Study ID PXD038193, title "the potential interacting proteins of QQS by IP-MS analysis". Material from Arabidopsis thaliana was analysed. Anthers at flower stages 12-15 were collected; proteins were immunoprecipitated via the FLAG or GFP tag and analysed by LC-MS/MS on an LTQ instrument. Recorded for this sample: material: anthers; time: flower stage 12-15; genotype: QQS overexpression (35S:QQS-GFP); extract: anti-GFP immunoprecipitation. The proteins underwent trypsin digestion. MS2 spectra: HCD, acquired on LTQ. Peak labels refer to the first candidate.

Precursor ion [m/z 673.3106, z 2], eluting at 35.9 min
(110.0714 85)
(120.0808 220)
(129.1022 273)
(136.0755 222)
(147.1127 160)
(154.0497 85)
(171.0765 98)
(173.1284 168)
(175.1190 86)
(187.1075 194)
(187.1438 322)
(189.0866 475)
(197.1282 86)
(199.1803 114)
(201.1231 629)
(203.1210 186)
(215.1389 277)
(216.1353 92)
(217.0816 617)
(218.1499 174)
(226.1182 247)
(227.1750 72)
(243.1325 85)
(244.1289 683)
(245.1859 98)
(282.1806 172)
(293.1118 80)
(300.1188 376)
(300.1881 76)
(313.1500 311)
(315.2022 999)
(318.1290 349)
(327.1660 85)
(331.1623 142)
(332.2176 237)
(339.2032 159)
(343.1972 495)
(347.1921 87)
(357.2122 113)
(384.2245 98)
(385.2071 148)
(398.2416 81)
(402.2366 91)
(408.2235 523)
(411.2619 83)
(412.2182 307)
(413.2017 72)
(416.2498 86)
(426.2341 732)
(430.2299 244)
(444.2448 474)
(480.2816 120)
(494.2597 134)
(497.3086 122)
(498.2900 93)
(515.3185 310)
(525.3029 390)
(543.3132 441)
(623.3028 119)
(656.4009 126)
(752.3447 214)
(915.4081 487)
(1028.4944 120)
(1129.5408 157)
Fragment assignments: y1 = 147.1127, y2 = 218.1499, y3 = 347.1921, y4 = 494.2597, y5 = 623.3028, y6 = 752.3447, y7 = 915.4081, y8 = 1028.4944, y9 = 1129.5408, b2 = 217.0816, b3 = 318.1290, y1-H2O = 129.1022, y2-NH3 = 201.1231, b3-H2O = 300.1188, b4-H2O = 413.2017, a2 = 189.0866, immonium F = 120.0808, immonium Y = 136.0755
Hits:
  SETLYEEFEAK (confident, 99%)
Share of listed intensity explained: 32%
Bond coverage: 9 of 10
Protein: Sucrose synthase 1 (SUS1, P49040)
Position in protein: 222-232